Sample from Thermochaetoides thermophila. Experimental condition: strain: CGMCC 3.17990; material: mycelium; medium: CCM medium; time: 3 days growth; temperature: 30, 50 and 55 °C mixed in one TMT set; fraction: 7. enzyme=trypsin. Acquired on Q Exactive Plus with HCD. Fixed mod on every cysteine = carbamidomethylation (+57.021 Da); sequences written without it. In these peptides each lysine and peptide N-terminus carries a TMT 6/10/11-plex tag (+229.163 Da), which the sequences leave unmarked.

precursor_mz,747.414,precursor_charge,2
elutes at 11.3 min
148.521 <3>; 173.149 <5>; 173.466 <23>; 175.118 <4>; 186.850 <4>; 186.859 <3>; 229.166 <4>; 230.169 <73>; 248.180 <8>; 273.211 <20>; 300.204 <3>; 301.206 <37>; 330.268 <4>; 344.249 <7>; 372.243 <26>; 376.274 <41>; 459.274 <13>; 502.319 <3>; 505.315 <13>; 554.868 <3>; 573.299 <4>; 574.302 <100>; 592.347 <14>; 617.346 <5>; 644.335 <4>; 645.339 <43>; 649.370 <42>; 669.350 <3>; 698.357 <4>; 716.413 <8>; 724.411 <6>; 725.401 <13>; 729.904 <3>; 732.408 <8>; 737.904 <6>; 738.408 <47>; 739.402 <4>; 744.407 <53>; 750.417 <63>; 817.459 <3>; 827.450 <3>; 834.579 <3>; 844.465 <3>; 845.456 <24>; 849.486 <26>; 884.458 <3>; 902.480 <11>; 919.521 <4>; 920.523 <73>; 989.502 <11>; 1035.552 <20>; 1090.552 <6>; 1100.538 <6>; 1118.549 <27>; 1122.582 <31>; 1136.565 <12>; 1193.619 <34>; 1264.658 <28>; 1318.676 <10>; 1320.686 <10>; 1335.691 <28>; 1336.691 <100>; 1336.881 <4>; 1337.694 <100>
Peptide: AASDAVTGSEK
Confidence: 99%
Other candidates: none
Monoisotopic mass: 1492.8139 Da
Cleavages seen: 10 of 10
Source protein: Uncharacterized protein (CTHT_0052600, G0SDQ3)
Residues: 601-611
Species: Chaetomium thermophilum
Measured neutral mass: 1492.813 Da
Peak annotations: cleaved tag at 230.17 | a1 at 273.21 | b1 at 301.21 | a2 at 344.25 | b2 at 372.24 | y1 at 376.27 | b3 at 459.27 | y2 at 505.32 | b4 at 574.30 | y3 at 592.35 | a5 at 617.35 | b5 at 645.34 | y4 at 649.37 | a6 at 716.41 | y5-H2O at 732.41 | p-H2O²⁺ at 738.41 | b6 at 744.41 | y5 at 750.42 | a7 at 817.46 | b7-H2O at 827.45 | b7 at 845.46 | y6 at 849.49 | b8-H2O at 884.46 | b8 at 902.48 | y7 at 920.52 | b9 at 989.50 | y8 at 1035.55 | a10 at 1090.55 | b10-H2O at 1100.54 | b10 at 1118.55 | y9 at 1122.58 | y10 at 1193.62